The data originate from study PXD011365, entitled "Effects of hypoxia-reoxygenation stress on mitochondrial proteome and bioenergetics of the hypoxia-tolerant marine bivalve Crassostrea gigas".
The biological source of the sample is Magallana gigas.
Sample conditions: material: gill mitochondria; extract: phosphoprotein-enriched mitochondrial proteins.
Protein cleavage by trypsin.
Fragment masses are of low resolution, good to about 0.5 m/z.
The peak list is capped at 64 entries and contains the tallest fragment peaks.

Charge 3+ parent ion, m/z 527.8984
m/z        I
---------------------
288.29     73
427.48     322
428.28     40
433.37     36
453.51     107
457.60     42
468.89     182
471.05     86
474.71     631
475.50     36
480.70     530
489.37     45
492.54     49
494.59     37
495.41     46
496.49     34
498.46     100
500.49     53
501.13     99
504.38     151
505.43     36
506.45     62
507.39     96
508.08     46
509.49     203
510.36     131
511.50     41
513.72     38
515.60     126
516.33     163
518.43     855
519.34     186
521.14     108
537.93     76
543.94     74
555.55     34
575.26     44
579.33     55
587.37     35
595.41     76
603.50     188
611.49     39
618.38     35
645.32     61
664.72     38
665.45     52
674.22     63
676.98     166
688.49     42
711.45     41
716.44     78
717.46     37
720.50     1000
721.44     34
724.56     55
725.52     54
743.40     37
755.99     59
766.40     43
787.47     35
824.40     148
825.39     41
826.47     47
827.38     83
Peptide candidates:
  AASM(ox)MSVTLSC(cam)DHR: moderate, 65%
  AASMM(ox)SVTLSC(cam)DHR: very weak, 30%
Too few site-determining ions to place the modification firmly.
Neutral mass: 1580.673 Da
Peak labels (top candidate): y3 (427.48), y3 isotope (428.28), y12^3+ (480.70), b10^2+ (498.46), y13^3+ (504.38), b5 (508.08), y4 (587.37), y10^2+ (603.50), y5 (674.22), y11^2+ (676.98), y12^2+ (720.50), y6 (787.47)